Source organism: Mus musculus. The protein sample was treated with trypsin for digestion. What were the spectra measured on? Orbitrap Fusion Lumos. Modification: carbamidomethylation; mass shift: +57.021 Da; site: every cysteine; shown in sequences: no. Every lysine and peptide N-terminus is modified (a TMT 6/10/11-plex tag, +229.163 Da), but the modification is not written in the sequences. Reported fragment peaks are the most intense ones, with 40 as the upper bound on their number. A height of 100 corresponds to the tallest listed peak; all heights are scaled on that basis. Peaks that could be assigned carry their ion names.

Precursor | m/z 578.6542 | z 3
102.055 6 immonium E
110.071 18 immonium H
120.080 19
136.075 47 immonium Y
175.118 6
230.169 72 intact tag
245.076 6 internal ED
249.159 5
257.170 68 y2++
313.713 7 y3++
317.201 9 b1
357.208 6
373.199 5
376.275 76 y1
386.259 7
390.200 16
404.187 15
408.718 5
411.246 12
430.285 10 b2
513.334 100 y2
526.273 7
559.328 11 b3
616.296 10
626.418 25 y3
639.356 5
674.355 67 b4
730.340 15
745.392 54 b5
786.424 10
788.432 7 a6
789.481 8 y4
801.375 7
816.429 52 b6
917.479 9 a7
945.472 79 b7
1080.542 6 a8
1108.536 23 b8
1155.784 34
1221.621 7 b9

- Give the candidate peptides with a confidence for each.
  SLEDAAEYIHK (almost certain, 99%)

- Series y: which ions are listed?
  y1, y2, y3 and y4.

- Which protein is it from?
  Ankycorbin (Rai14, Q9EP71), residues 667 to 677.

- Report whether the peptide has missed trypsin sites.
  No.